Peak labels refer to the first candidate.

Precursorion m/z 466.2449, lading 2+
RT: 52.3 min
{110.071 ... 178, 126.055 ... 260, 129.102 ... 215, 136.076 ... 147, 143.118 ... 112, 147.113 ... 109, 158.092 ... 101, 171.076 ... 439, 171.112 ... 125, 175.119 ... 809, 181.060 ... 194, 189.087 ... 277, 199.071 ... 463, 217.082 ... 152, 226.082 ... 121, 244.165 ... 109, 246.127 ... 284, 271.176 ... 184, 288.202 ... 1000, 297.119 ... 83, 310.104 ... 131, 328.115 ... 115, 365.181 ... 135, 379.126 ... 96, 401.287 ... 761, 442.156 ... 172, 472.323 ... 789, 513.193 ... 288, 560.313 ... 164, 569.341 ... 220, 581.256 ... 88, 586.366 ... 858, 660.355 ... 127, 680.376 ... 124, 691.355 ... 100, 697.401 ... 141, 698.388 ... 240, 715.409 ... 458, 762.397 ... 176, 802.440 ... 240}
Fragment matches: 175.12 [y1] | 288.20 [y2] | 401.29 [y3] | 472.32 [y4] | 586.37 [y5] | 715.41 [y6] | 802.44 [y7] | 217.08 [b2] | 158.09 [y1-NH3] | 271.18 [y2-NH3] | 569.34 [y5-NH3] | 697.40 [y6-H2O] | 698.39 [y6-NH3] | 199.07 [b2-H2O] | 328.12 [b3-H2O] | 442.16 [b4-H2O] | 513.19 [b5-H2O] | 189.09 [a2]
Top hit: ESENAIIR 0.99
Mods: none | Calculated monoisotopic mass: 930.4771 Da | Error: -1.9 ppm | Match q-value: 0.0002 | Observed mass: 930.475 Da | Stretches of unproven order: none

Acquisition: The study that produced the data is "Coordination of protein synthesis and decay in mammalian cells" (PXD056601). The sample was obtained from Mus musculus. Enzyme: trypsin. Instrument: Orbitrap Exploris 480 (fragmentation by HCD).